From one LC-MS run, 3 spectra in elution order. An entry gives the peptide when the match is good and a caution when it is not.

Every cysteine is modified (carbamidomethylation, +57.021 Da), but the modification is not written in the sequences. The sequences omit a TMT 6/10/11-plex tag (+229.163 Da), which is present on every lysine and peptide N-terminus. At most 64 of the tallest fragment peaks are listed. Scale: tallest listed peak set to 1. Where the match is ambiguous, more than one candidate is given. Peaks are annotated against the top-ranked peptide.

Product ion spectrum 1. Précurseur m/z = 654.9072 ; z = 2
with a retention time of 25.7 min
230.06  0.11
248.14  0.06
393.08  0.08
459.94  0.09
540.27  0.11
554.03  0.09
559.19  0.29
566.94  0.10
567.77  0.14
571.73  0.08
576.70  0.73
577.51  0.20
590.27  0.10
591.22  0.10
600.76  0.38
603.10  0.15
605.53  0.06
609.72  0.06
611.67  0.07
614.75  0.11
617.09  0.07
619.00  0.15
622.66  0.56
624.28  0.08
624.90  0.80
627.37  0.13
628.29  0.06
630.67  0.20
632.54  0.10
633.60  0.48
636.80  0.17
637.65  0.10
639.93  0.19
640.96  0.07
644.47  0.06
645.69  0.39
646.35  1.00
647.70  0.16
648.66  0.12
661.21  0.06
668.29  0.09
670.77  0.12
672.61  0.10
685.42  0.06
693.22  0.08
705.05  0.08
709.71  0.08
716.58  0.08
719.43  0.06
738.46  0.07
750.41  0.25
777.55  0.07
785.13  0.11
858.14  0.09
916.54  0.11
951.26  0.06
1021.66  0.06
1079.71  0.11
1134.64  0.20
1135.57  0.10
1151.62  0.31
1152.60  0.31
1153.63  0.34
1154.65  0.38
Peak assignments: 559.19 [y5], 916.54 [y6], 393.08 [b1], 750.41 [b2], 1021.66 [b5], 1134.64 [b6], 567.77 [b6(2+)], 645.69 [precursor-18(2+)], 1135.57 [b6 M+1]
Peptide: YKPSSLR - 45% / none of these - 55%

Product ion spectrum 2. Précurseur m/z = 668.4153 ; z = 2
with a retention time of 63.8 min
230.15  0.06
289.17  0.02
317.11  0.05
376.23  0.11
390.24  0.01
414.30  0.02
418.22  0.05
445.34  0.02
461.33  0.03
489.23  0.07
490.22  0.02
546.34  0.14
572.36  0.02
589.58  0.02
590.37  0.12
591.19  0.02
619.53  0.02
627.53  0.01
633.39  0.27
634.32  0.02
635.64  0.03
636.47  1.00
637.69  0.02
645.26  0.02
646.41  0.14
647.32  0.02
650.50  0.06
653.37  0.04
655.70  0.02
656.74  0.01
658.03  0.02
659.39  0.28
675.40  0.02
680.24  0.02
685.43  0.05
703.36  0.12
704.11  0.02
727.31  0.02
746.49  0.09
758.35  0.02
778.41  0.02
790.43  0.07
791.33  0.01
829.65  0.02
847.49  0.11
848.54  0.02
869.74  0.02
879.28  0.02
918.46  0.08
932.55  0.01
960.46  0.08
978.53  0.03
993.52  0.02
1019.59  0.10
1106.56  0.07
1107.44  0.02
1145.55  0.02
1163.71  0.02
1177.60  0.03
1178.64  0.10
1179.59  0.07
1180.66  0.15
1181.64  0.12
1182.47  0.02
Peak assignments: no assignments
Peptide: unknown

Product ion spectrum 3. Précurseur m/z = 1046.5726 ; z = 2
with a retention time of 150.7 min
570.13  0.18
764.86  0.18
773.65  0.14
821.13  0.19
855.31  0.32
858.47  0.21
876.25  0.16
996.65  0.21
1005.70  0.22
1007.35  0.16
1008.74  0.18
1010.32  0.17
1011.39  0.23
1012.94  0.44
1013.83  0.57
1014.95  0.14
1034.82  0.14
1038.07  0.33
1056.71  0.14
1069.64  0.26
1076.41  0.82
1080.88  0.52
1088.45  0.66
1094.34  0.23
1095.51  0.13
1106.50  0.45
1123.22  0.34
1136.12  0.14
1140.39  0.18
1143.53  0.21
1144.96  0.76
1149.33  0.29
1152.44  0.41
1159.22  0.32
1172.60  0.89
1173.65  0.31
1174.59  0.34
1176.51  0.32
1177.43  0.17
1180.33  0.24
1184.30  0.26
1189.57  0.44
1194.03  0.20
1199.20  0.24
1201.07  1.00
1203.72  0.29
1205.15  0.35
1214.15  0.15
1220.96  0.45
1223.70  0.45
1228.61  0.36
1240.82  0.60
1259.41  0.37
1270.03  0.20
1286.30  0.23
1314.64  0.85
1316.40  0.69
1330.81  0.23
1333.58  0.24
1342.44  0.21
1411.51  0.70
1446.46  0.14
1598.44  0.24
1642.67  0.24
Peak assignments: no assignments
Peptide: not identified

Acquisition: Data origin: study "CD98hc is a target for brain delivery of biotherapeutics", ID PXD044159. Species: Homo sapiens. The study engineers an Fc-based transport vehicle binding CD98hc (SLC3A2) to carry antibodies across the blood-brain barrier, and characterises its kinetics and biodistribution in knock-in mice and cynomolgus monkeys. These runs are TMT-multiplexed proteomics of isolated brain vessels (capillaries), likely used to profile membrane transporter targets such as CD98hc at the blood-brain barrier. The runs are two TMT sets, each split into 8 high-pH fractions. Digested with trypsin. Instrument = Orbitrap Fusion; fragmentation = CID. Fragments were measured at unit resolution, so match them within 0.5 m/z.